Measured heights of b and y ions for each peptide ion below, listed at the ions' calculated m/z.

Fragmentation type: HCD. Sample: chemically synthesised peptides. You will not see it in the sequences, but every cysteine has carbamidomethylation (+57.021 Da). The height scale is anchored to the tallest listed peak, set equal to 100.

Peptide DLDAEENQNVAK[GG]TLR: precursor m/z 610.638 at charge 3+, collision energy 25
mz[175.119]=7 [y1]
mz[229.118]=36 [b2]
mz[288.203]=4 [y2]
mz[316.198]=1 [y4²⁺]
mz[344.145]=25 [b3]
mz[351.716]=4 [y5²⁺]
mz[389.251]=20 [y3]
mz[401.251]=3 [y6²⁺]
mz[415.182]=6 [b4]
mz[458.272]=3 [y7²⁺]
mz[522.301]=2 [y8²⁺]
mz[544.225]=4 [b5]
mz[579.323]=10 [y9²⁺]
mz[631.389]=13 [y4]
mz[643.844]=14 [y10²⁺]
mz[673.268]=1 [b6]
mz[702.426]=34 [y5]
mz[708.365]=25 [y11²⁺]
mz[743.884]=35 [y12²⁺]
mz[801.398]=100 [y13²⁺]
mz[915.369]=1 [b8]
mz[915.537]=16 [y7]
mz[1029.412]=2 [b9]
mz[1043.596]=5 [y8]
mz[1157.639]=6 [y9]
mz[1286.681]=2 [y10]

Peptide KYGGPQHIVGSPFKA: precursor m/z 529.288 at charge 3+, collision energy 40
mz[136.074]=31 [Y immonium]
mz[218.150]=100 [y2]
mz[292.166]=12 [b2]
mz[365.218]=12 [y3]
mz[384.693]=94 [b7²⁺]
mz[406.208]=12 [b4]
mz[441.235]=31 [b8²⁺]
mz[462.271]=50 [y4]
mz[490.769]=12 [b9²⁺]
mz[549.303]=12 [y5]
mz[562.796]=12 [b11²⁺]
mz[606.325]=25 [y6]
mz[631.320]=81 [b6]
mz[705.393]=31 [y7]
mz[729.380]=6 [y14²⁺]
mz[768.379]=94 [b7]
mz[818.477]=12 [y8]
mz[881.463]=12 [b8]
mz[1124.585]=12 [b11]

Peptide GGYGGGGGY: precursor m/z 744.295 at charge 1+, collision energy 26
mz[182.081]=11 [y1]
mz[239.103]=19 [y2]
mz[278.114]=7 [b3]
mz[296.124]=13 [y3]
mz[335.135]=19 [b4]
mz[353.146]=26 [y4]
mz[392.156]=39 [b5]
mz[410.167]=55 [y5]
mz[449.178]=59 [b6]
mz[467.188]=100 [y6]
mz[506.199]=31 [b7]
mz[563.221]=39 [b8]
mz[630.252]=65 [y7]
mz[687.273]=7 [y8]

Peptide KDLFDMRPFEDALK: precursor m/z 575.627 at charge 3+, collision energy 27
mz[147.113]=15 [y1]
mz[244.129]=4 [b2]
mz[260.197]=3 [y2]
mz[331.234]=9 [y3]
mz[357.213]=3 [b3]
mz[446.261]=2 [y4]
mz[453.729]=3 [b7²⁺]
mz[553.787]=100 [y9²⁺]
mz[575.789]=5 [b9²⁺]
mz[611.300]=5 [y10²⁺]
mz[619.309]=26 [b5]
mz[640.311]=2 [b10²⁺]
mz[684.834]=11 [y11²⁺]
mz[697.824]=13 [b11²⁺]
mz[733.343]=13 [b12²⁺]
mz[741.376]=22 [y12²⁺]
mz[789.885]=9 [b13²⁺]
mz[798.890]=53 [y13²⁺]
mz[819.425]=5 [y7]

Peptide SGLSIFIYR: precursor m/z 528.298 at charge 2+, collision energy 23
mz[145.061]=4 [b2]
mz[175.119]=4 [y1]
mz[258.145]=28 [b3]
mz[338.182]=14 [y2]
mz[345.177]=20 [b4]
mz[356.213]=2 [y5²⁺]
mz[399.729]=2 [y6²⁺]
mz[451.266]=18 [y3]
mz[456.271]=15 [y7²⁺]
mz[458.261]=10 [b5]
mz[484.782]=1 [y8²⁺]
mz[598.335]=100 [y4]
mz[605.329]=5 [b6]
mz[711.419]=43 [y5]
mz[718.413]=2 [b7]
mz[798.451]=100 [y6]
mz[911.535]=6 [y7]
mz[968.556]=3 [y8]